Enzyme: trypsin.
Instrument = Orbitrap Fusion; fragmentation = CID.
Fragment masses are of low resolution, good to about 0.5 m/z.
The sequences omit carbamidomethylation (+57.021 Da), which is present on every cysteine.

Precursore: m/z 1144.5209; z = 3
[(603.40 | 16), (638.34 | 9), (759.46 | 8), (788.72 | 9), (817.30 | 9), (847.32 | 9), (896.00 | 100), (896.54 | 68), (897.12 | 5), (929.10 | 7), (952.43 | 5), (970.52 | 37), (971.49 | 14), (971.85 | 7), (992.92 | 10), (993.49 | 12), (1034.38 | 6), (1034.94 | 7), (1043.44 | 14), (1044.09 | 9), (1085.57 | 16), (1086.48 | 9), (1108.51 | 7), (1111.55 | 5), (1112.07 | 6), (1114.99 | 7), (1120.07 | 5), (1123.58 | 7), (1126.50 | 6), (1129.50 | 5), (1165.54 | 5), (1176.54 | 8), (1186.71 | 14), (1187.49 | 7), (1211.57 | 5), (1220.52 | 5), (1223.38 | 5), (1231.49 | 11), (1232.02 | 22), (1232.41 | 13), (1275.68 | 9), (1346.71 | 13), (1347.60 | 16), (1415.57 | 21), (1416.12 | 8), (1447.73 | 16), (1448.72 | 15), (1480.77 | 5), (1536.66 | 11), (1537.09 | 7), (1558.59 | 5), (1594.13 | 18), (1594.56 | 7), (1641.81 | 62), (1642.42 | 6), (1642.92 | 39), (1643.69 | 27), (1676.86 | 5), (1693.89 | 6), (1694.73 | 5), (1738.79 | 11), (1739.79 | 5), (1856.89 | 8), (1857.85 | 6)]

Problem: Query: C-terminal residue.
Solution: K, lysine.

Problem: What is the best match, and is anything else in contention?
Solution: RPSSNCDPYVVTSMVYQTCTDPNGVELDVK
Confidence in the match: firm
Competing matches: -

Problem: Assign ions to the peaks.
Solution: b8-18 at 896.54, y9 at 970.52, b21^2 at 1232.02, b25^2 at 1415.57, b28^2 at 1594.13, y10 at 1085.57, y5 at 603.40, y13 at 1447.73, y13+i at 1448.72, y11 at 1186.71, y9+i at 971.49, b18^2 at 1043.44, y12 at 1346.71, y15 at 1738.79, b27^2 at 1536.66, b17^2 at 992.92, b7 at 817.30, b15^2 at 847.32, b11 at 1275.68, y14^2 at 788.72, b11^2 at 638.34, y10+i at 1086.48, b10 at 1176.54, y7 at 759.46, b16 at 1856.89, b19^2 at 1123.58, b16^2 at 929.10, b16+i at 1857.85, b15 at 1693.89, b15+i at 1694.73, y15+i at 1739.79, b15-17 at 1676.86

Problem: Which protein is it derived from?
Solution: Glutamine synthetase (AB1Y20_018970, A0AB34JR10), residues 362 to 391.